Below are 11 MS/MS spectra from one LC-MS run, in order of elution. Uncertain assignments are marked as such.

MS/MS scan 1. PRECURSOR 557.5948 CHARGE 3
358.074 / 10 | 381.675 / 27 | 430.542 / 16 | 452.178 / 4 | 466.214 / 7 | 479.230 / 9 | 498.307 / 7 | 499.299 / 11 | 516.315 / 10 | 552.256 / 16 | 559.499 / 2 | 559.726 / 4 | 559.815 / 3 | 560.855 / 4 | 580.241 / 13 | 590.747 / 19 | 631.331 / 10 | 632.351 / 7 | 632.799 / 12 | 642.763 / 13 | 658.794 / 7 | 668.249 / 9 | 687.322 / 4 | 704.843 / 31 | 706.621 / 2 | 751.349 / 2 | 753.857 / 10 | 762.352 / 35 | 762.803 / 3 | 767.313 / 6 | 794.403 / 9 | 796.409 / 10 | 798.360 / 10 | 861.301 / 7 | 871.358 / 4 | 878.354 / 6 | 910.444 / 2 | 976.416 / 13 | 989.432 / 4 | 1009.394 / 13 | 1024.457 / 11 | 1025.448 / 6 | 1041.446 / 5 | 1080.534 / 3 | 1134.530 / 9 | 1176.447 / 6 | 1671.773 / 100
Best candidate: FDQQKN[Deamidated]DYDQLQK
Confidence in the match: likely, 80%
Runners-up: none
Measured neutral mass: 1669.763 Da
Matched peaks:
b6 2+: 381.68
y4-H2O: 498.31
y4: 516.32
y5: 631.33
y11 2+: 704.84
b6: 762.35
y6: 794.40
y8: 1024.46
y9-H2O: 1134.53

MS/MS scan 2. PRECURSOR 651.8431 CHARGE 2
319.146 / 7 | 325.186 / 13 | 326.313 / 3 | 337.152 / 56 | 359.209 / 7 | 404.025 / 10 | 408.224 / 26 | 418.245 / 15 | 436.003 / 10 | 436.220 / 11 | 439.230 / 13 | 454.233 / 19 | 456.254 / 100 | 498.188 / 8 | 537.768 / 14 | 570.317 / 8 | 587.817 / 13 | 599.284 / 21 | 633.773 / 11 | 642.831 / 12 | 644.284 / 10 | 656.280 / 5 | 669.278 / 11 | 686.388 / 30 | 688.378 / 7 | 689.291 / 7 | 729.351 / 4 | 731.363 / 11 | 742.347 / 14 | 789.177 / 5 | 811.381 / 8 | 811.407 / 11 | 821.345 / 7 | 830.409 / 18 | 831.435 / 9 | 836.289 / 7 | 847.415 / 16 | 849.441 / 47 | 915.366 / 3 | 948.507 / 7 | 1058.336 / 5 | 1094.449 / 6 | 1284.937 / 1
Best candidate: not identified
Measured neutral mass: 1301.672 Da

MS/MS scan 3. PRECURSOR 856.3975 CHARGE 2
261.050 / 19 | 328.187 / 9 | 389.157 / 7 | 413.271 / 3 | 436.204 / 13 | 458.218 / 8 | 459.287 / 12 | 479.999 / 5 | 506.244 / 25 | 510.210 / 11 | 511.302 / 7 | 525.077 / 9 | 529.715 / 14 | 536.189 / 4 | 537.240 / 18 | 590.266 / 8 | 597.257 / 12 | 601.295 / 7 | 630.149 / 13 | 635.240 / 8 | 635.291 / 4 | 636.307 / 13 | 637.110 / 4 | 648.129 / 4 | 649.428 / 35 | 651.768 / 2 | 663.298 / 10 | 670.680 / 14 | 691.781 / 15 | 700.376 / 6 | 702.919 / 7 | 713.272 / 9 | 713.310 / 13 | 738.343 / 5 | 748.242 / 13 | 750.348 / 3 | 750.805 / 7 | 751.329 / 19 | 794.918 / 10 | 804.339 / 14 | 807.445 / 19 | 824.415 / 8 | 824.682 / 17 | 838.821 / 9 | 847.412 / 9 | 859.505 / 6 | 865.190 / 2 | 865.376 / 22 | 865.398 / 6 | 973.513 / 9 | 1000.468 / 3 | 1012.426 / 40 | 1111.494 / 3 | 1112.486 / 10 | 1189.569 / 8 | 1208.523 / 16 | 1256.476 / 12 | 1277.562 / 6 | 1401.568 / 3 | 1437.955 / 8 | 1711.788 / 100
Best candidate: LVVEC[Carbamidomethyl]VM[Oxidation]NN[Deamidated]VTC[Carbamidomethyl]TR
Confidence in the match: likely, 80%
Runners-up: LVVEC[Carbamidomethyl]VM[Oxidation]N[Deamidated]NVTC[Carbamidomethyl]TR, long shot, 15%
Measured neutral mass: 1710.780 Da
Matched peaks, taking the likeliest candidate:
internal VVE: 328.19
y3: 436.20
y4: 537.24
b5: 601.30
y5: 636.31
y11-H2O 2+: 691.78
b6: 700.38
y6: 751.33
b7: 847.41
y7: 865.38
y8: 1012.43
y9: 1111.49
precursor: 1711.79

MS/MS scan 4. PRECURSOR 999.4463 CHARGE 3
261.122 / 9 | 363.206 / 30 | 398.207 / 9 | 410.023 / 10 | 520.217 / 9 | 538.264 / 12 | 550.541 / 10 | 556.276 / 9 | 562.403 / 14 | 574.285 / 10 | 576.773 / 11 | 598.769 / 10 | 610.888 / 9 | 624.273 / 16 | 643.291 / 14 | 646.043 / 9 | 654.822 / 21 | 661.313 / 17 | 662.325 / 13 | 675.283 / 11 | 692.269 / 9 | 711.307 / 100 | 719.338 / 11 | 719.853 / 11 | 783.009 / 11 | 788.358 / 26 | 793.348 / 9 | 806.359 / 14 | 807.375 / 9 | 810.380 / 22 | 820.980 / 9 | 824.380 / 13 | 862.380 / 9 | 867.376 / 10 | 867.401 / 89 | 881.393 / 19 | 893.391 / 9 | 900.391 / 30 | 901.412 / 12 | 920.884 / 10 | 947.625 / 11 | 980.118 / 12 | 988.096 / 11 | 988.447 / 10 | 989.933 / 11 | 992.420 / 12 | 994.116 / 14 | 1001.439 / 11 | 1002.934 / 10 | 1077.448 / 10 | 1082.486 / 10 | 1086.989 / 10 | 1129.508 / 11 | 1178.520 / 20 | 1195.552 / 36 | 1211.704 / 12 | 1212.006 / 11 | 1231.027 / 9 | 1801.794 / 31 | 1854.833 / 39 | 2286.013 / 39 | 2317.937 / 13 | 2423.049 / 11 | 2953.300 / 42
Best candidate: LQSSSASYGGGFGGGSC[Carbamidomethyl]QLGGGR[Deamidated]GVSTC[Carbamidomethyl]STR
Confidence in the match: toss-up, 40%
Runners-up: none
Measured neutral mass: 2995.317 Da
Matched peaks:
b4-H2O: 398.21
b6-H2O: 556.28
b6: 574.29
y5: 624.27
y13 2+: 654.82
b7: 661.31
y6: 711.31
y7-NH3: 793.35
b8-H2O: 806.36
y7: 810.38
b8: 824.38
y17-NH3 2+: 862.38
y8: 867.40
b9: 881.39
y20 2+: 1001.44
y23 2+: 1086.99
y12-NH3: 1178.52
y12: 1195.55
y25 2+: 1212.01
b19: 1801.79
y19: 1854.83
b25: 2286.01
y25: 2423.05

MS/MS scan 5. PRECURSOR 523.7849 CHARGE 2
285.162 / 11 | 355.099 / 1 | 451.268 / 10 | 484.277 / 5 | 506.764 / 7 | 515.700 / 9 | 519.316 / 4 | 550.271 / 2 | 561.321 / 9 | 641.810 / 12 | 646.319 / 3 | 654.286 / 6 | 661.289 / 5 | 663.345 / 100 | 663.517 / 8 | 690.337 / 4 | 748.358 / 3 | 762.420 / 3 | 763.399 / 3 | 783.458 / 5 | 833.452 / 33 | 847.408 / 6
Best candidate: no peptide assigned
Measured neutral mass: 1045.555 Da

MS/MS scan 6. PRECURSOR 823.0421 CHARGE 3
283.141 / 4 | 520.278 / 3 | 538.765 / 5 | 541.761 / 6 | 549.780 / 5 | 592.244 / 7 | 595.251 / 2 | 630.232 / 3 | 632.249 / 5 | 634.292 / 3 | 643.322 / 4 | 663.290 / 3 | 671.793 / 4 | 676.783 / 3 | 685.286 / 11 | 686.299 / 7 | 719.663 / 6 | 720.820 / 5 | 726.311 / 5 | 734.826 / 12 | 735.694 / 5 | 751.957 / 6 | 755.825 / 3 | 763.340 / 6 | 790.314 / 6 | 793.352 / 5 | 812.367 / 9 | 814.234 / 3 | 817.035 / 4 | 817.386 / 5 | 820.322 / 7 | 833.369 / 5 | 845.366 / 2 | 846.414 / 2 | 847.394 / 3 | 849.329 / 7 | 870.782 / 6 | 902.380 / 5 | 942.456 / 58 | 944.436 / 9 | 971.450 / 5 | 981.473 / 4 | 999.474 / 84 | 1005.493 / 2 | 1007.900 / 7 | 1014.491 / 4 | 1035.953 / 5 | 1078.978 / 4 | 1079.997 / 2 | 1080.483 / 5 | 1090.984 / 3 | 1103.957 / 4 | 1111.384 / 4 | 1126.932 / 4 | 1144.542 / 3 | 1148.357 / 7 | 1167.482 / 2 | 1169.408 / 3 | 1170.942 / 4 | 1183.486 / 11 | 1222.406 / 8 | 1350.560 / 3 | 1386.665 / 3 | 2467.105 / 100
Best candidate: YFEN[Deamidated]GKDVNDWVGPPNDN[Deamidated]GVTK
Confidence in the match: likely, 65%
Runners-up: YFENGKDVN[Deamidated]DWVGPPNDN[Deamidated]GVTK, long shot, 10%
Measured neutral mass: 2466.104 Da
Matched peaks, taking the likeliest candidate:
a2: 283.14
y11 2+: 549.78
b10 2+: 592.24
y6: 634.29
b11-NH3 2+: 676.78
b11 2+: 685.29
y20 3+: 719.66
b12-NH3 2+: 726.31
b12 2+: 734.83
b13 2+: 763.34
precursor-H2O 3+: 817.04
y9: 942.46
y10-H2O: 981.47
y10: 999.47
y20 2+: 1078.98
b10: 1183.49
precursor: 2467.11

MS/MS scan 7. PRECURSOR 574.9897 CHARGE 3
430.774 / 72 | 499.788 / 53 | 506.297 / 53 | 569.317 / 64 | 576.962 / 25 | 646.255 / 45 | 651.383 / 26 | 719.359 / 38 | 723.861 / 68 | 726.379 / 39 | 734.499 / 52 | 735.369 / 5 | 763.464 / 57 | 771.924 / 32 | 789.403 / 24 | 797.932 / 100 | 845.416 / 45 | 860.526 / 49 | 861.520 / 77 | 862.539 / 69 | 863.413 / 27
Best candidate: KTLYNN[Deamidated]QPIDFLKK
Confidence in the match: toss-up, 45%
Runners-up: KTLYN[Deamidated]NQPIDFLKK, long shot, 15%
Measured neutral mass: 1721.947 Da
Matched peaks, taking the likeliest candidate:
y7 2+: 430.77
b4: 506.30
precursor-NH3 3+: 569.32
b6: 735.37
y6: 763.46
y13-NH3 2+: 789.40
y13 2+: 797.93
b7-H2O: 845.42
y7: 860.53
b7: 863.41

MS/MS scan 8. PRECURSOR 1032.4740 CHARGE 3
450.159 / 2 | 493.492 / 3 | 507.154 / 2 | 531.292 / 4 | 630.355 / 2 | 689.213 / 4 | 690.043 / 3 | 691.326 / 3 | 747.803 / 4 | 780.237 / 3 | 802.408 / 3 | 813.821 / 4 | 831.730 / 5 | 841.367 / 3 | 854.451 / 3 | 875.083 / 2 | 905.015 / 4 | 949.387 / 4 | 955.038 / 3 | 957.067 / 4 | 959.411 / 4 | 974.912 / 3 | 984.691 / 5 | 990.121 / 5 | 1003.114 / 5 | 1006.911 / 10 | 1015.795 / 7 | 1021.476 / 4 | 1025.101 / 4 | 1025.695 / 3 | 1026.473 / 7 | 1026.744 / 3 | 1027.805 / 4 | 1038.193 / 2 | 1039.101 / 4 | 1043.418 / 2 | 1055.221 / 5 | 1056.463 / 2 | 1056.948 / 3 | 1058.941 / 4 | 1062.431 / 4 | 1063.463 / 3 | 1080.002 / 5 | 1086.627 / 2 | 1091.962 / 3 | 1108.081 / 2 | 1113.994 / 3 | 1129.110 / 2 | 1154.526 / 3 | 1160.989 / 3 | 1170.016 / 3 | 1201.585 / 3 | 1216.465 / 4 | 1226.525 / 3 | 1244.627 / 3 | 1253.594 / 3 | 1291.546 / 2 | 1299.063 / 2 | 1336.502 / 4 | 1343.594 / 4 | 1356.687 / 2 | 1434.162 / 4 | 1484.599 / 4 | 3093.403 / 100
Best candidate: LVSLSEQNLVDC[Carbamidomethyl]SRPQGNQGC[Carbamidomethyl]N[Deamidated]GGFMAR
Confidence in the match: toss-up, 40%
Runners-up: LVSLSEQNLVDC[Carbamidomethyl]SRPQGN[Deamidated]QGC[Carbamidomethyl]NGGFMAR, long shot, 10%
Measured neutral mass: 3094.400 Da
Matched peaks, taking the likeliest candidate:
y14 2+: 747.80
y17 2+: 949.39
y18 2+: 1006.91
precursor-H2O 3+: 1026.47
y19 2+: 1056.46
y21-H2O 2+: 1160.99
y21 2+: 1170.02

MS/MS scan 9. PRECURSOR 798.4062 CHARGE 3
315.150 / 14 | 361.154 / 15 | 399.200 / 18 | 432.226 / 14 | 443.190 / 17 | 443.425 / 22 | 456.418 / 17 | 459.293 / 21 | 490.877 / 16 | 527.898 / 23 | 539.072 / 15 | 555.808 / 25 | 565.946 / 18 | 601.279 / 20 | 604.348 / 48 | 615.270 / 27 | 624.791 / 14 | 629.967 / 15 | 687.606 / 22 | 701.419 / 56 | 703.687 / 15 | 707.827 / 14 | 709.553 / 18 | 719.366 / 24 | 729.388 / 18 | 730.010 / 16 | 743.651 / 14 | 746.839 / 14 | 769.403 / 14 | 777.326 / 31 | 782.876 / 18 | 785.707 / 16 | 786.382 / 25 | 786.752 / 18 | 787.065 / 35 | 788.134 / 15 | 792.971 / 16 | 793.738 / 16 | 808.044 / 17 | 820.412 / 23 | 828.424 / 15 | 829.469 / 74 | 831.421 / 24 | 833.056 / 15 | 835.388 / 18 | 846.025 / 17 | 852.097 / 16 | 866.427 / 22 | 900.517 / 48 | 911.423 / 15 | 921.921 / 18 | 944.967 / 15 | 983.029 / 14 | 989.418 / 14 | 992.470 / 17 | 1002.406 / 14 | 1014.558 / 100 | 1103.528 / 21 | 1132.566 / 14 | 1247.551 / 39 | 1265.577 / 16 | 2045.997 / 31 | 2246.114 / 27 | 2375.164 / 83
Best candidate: KAFSAVDTDGN[Deamidated]GTINAQELGAALK selected as M+1
Confidence in the match: very likely, 90%
Runners-up: none
Chemical formula: C102H166N28O38
Share of listed intensity explained: 42%
Measured neutral mass: 2392.197 Da (M+1 peak)
Order not shown by the fragments: A2-F3, S4-V6, N11-T13, E18-L19, G20-L23
Matched peaks:
internal NAQE: 443.19
y5: 459.29
y11-NH3 2+: 555.81
b6: 604.35
y7: 701.42
b7: 719.37
y15 2+: 729.39
b15 2+: 746.84
b8: 820.41
y17-H2O 2+: 828.42
y8: 829.47
y9: 900.52
b10: 992.47
y10: 1014.56
y23 2+: 1132.57
b13-H2O: 1247.55
b13: 1265.58
y21: 2046.00
b23: 2246.11

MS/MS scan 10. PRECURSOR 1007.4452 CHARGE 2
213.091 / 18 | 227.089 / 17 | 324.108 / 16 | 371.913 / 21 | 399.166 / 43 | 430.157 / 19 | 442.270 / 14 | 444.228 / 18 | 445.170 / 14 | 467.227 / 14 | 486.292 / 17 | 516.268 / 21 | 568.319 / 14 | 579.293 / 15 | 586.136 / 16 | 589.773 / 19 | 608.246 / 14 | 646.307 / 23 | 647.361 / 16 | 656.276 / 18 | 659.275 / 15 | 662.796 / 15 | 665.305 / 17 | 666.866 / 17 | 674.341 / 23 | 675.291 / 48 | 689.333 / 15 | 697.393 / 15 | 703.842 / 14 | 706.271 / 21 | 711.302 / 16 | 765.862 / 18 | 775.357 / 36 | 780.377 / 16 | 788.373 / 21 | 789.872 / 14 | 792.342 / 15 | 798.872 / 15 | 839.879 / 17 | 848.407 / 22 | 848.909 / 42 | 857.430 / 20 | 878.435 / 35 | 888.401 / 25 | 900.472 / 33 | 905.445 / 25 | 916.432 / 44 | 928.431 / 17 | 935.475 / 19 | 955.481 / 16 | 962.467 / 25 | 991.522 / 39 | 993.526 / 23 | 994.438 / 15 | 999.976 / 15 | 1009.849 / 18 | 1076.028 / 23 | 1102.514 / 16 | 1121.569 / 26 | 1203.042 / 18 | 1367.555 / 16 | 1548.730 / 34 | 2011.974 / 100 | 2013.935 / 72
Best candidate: DPWYC[Carbamidomethyl]NYVQIC[Carbamidomethyl]APN[Deamidated]GR
Confidence in the match: toss-up, 55%
Runners-up: none
Measured neutral mass: 2012.876 Da
Matched peaks:
b2: 213.09
b3: 399.17
y4: 444.23
y6: 675.29
y7: 788.37
y8: 916.43

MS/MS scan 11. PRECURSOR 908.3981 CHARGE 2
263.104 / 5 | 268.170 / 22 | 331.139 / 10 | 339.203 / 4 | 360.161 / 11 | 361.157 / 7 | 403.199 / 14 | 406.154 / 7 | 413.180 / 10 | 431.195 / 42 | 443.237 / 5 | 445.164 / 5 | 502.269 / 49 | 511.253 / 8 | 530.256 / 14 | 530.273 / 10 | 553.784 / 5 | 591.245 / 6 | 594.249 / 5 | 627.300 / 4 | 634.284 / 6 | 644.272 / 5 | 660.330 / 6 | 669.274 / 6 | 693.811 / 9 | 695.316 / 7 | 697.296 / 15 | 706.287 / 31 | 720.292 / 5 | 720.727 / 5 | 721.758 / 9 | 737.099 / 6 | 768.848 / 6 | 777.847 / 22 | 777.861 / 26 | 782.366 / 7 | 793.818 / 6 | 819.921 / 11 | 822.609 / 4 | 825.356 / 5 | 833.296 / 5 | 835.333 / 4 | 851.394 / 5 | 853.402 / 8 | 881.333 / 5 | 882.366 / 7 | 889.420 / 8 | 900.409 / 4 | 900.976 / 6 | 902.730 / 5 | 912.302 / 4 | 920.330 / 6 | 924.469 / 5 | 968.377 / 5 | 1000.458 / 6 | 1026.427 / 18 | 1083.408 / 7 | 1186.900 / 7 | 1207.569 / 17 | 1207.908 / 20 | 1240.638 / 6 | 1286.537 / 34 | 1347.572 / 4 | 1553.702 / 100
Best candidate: DFPAVPYSGWDFN[Deamidated]DGK
Confidence in the match: toss-up, 55%
Runners-up: none
Measured neutral mass: 1814.782 Da
Matched peaks:
b2: 263.10
internal SGW: 331.14
b3: 360.16
a4: 403.20
b4-H2O: 413.18
b4: 431.20
internal PYSGWD: 706.29
y14-NH3 2+: 768.85
y7: 882.37
y9: 1026.43
y11: 1286.54
y14: 1553.70

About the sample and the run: Digestion enzyme: trypsin. Instrument used: Q Exactive.